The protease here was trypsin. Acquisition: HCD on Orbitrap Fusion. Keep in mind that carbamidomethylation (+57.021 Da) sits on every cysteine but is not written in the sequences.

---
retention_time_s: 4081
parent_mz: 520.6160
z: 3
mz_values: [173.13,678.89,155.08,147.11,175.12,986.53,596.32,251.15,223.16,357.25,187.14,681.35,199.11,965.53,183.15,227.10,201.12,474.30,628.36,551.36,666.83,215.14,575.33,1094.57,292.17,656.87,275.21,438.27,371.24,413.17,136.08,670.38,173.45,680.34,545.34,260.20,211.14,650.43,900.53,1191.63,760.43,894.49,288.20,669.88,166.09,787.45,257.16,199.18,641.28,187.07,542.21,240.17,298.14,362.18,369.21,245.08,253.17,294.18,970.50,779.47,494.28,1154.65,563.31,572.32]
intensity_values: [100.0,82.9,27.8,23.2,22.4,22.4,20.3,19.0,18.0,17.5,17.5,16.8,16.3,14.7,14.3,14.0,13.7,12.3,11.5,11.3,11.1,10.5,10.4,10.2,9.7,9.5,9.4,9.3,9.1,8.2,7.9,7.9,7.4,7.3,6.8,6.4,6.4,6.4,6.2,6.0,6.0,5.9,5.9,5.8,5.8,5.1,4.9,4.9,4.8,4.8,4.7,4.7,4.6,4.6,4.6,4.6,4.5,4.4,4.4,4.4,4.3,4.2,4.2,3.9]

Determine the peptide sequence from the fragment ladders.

The precursor, m/z 520.6160 with charge state 3+, has neutral mass 1558.826 Da.

y series, C-terminal end first, starting from the mass of water plus a proton (19.018):
y1 147.11: +128.09 = K
y2 275.21: +128.10 = K
y3 438.27: +163.06 = Y
y4 551.36: +113.09 = L/I
y5 650.43: +99.07 = V
y6 779.47: +129.04 = E
y7 894.49: +115.02 = D
y8 965.53: +71.04 = A
y9 1094.57: +129.04 = E
y10 1191.63: +97.06 = P
Subtracting the last y ion from MH+: 368.20 = a gap (residues unknown)

b series (read from the N-terminus; start 1.007, a proton):
b2 155.08: +154.07 = a gap, perhaps G + P
b4 369.21: +214.13 = a gap, perhaps L/I + T

Reading, N- to C-terminus: (154.07 Da)(214.13 Da)PEADEVLYKK (unresolved stretches are given as masses). I and L are not distinguished.

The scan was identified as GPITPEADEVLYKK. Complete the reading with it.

Gap 154.07 -> GP (154.074)
Gap 214.13 -> IT (214.132)
The peptide's calculated mass is 1558.824 Da.

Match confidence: almost certain, 99%
Interpreted peaks:
m/z 136.08: Y immonium
m/z 147.11: y1
m/z 155.08: b2
m/z 240.17: a3
m/z 275.21: y2
m/z 298.14: int PEA
m/z 369.21: b4
m/z 413.17: int PEAD
m/z 438.27: y3
m/z 542.21: int PEADE
m/z 551.36: y4
m/z 596.32: y10²⁺
m/z 641.28: int PEADEV
m/z 650.43: y5
m/z 779.47: y6
m/z 894.49: y7
m/z 965.53: y8
m/z 1094.57: y9
m/z 1191.63: y10